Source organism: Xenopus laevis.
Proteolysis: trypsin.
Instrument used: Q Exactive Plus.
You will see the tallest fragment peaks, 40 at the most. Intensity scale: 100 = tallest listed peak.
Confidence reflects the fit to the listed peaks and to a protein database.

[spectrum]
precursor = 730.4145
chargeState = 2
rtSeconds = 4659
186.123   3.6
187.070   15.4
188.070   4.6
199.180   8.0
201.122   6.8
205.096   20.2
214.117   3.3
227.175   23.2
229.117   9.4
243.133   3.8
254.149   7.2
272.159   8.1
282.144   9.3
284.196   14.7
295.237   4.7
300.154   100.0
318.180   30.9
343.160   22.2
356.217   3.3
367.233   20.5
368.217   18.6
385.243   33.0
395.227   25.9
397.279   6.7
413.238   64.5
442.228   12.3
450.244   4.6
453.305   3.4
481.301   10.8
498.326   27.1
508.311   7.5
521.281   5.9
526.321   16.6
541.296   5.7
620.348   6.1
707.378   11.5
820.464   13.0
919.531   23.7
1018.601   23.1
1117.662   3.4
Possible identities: {"DLNVVVLSVAGAFR": "99%"}
Modifications: none; Chemical formula: C66H110N18O19; Calculated monoisotopic mass: 1458.8195 Da; Error: -3.4 ppm; Bonds covered: 9 of 13; Neutral mass: 1458.814 Da; Stretches of unproven order: D1-L2, G11-R14
Annotation: 450.24 y4; 521.28 y5; 620.35 y6; 707.38 y7; 820.46 y8; 919.53 y9; 1018.60 y10; 1117.66 y11; 229.12 b2; 343.16 b3; 442.23 b4; 541.30 b5; 201.12 a2